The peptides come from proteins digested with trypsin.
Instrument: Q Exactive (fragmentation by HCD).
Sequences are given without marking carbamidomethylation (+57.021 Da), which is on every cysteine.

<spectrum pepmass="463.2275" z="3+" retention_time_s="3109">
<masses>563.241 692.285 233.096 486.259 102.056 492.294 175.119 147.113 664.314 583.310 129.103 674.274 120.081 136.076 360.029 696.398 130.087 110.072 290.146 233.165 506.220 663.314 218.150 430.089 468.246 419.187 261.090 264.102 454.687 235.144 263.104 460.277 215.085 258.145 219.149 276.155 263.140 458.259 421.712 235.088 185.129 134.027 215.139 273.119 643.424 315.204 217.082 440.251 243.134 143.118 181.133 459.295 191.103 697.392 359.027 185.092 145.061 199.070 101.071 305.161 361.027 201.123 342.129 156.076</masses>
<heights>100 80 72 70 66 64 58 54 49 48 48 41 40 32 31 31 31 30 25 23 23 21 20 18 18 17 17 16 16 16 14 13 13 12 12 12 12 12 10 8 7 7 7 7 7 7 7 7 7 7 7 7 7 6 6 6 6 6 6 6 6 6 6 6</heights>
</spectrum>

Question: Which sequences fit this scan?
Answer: KIDEPLEGSEDR, near certain, 99%

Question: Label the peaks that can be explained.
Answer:
y5+ 563.241
y6+ 692.285
b4+ 486.259
imm(E) 102.056
y1+ 175.119
b5+ 583.310
y6-H2O+ 674.274
b6+ 696.398
y2+ 290.146
y4+ 506.220
b4-H2O+ 468.246
y3+ 419.187
a4+ 458.259
y2-NH3+ 273.119
internal DEP 342.129

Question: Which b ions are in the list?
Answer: b4, b5 and b6.

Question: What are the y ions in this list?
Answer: y1, y2, y3, y4, y5 and y6.